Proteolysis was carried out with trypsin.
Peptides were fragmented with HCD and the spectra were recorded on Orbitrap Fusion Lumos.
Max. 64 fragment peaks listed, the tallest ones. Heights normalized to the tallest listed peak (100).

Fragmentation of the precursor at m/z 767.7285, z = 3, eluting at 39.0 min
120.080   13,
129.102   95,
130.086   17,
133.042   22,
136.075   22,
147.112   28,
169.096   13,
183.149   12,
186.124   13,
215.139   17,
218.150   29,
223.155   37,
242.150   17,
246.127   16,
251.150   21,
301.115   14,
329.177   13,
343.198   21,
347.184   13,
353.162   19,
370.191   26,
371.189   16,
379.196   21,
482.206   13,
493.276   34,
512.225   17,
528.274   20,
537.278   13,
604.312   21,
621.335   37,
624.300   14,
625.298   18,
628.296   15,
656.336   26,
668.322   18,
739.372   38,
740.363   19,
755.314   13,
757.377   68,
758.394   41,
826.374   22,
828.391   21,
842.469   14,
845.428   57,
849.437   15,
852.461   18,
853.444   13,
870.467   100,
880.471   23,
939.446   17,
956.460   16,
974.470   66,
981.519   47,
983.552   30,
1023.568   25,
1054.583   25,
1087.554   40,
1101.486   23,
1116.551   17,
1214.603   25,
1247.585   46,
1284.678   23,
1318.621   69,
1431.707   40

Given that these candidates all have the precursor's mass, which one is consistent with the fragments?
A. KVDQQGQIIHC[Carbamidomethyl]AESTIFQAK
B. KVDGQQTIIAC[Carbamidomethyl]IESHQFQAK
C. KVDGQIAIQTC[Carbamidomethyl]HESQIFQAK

The peptide is KVDGQQTIIAC[Carbamidomethyl]IESHQFQAK (B). Matching the b and y ions to the spectrum gives 5 for A, 20 for B and 10 for C.

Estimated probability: 99%
Peak assignments:
* 120.080 = imm(F)
* 129.102 = y1-H2O
* 130.086 = y1-NH3
* 133.042 = imm(C(cam))
* 147.112 = y1
* 215.139 = int. TI
* 218.150 = y2
* 301.115 = int. DGQ
* 343.198 = b3
* 370.191 = b7-H2O++
* 371.189 = y6-NH3++
* 379.196 = b7++
* 493.276 = y4
* 528.274 = b5
* 604.312 = y5-NH3
* 621.335 = y5
* 624.300 = y10++
* 656.336 = b6
* 739.372 = b7-H2O
* 740.363 = b7-NH3
* 757.377 = b7
* 758.394 = y6
* 828.391 = y7-NH3
* 842.469 = a8
* 845.428 = y7
* 852.461 = b8-H2O
* 853.444 = b8-NH3
* 870.467 = b8
* 956.460 = y8-H2O
* 974.470 = y8
* 983.552 = b9
* 1054.583 = b10
* 1087.554 = y9
* 1247.585 = y10
* 1318.621 = y11
* 1431.707 = y12